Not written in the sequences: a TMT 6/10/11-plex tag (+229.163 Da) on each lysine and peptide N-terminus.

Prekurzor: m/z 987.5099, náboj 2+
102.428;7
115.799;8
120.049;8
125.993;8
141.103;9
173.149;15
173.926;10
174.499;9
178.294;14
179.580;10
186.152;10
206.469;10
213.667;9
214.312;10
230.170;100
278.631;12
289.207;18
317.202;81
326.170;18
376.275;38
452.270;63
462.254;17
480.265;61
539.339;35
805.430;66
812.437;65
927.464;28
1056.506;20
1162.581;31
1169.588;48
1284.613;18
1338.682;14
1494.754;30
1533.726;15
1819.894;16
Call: SYPLDLEDGSEYK [99%]
Formula: C83[13C]8H138N16[15N]2O30; Calculated mass: 1973.0035 Da; Precursor mass error: +0.9 ppm; Bonds covered: 9 of 12; Protein match: Putative tRNA (cytidine(32)/guanosine(34)-2'-O)-methyltransferase (FTSJ1, A0A8P0SJP0); Location: 249-261; Order taken from the database: P3-L4, G9-E11
Ion assignments:
intact tag: 230.17
a1: 289.21
b1: 317.20
internal PLD: 326.17
y1: 376.28
a2: 452.27
b2-18: 462.25
b2: 480.27
y2: 539.34
b5: 805.43
y5: 812.44
y6: 927.46
y7: 1056.51
b8: 1162.58
y8: 1169.59
y9: 1284.61
y11: 1494.75

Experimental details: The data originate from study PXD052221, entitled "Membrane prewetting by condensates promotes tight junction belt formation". Species: Canis lupus familiaris. The sample: strain: MDCK-II. Enzyme: trypsin. Data were collected on Orbitrap Fusion Lumos.